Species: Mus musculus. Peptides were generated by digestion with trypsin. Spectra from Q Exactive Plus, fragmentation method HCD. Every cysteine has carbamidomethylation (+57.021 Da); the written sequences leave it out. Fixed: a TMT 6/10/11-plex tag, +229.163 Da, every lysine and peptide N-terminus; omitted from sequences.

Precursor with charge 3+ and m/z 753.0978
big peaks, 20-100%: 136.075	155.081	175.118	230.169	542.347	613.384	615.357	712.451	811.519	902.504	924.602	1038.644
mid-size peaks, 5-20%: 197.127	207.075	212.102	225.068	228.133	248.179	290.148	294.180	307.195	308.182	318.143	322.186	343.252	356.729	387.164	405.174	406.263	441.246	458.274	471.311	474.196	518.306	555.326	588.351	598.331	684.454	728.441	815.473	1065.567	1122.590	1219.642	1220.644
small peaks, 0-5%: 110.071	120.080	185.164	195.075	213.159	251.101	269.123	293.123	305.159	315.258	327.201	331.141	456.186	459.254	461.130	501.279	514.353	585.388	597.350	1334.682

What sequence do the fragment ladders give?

Precursor m/z = 753.0978, charge = 3+, neutral mass = 2256.272 Da.

y series, read from the C-terminus, starting from water plus a proton (19.018):
y1 175.118: +156.100 = R
y2 322.186: +147.068 = F
y4 518.306: +196.120 = a gap consistent with P + V
y5 615.357: +97.051 = P
y6 728.441: +113.084 = L/I
y7 815.473: +87.032 = S
y8 902.504: +87.031 = S
y9 1065.567: +163.063 = Y
y10 1122.590: +57.023 = G
y11 1219.642: +97.052 = P
Remaining mass between the last y ion and MH+: 1037.64 = an unread stretch

For the b series, read from the N-terminus and start from a proton (1.007):
b1 343.252: +342.245 = L/I with the terminal +229.16
b2 471.311: +128.059 = Q
b3 542.347: +71.036 = A
b4 613.384: +71.037 = A
b5 712.451: +99.067 = V
b6 811.519: +99.068 = V
b7 924.602: +113.083 = L/I
b8 1038.644: +114.042 = N

What the steps support is LQAAVVLNPGYSSLP<196.120>FR; they leave the rest open. L = Leu or Ile.

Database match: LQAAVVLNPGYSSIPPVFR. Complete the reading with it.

196.120 = PV (calculated 196.121)
Its calculated mass is 2256.283 Da, and the precursor gives 2256.272.

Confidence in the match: almost certain, 99%
Fragment ions:
712.451: b5
615.357: y5
613.384: b4
811.519: b6
155.081: int. PG
542.347: b3
136.075: immonium Y
924.602: b7
902.504: y8
175.118: y1
1038.644: b8
230.169: cleaved tag
598.331: y5-NH3
1220.644: y11 M+1
1219.642: y11
471.311: b2
815.473: y7
343.252: b1
318.143: int. PGY
212.102: int. NP
518.306: y4
728.441: y6
228.133: int. LN
294.180: int. PPV
684.454: a5
1122.590: y10
405.174: int. PGYS
1065.567: y9
322.186: y2
441.246: int. PPVF
197.127: int. PV
308.182: y5(2+)
185.164: int. VL-CO
501.279: y4-NH3
585.388: a4
269.123: int. NPG
213.159: int. VL
315.258: a1
120.080: immonium F
305.159: y2-NH3
514.353: a3
251.101: int. YS
327.201: int. VLN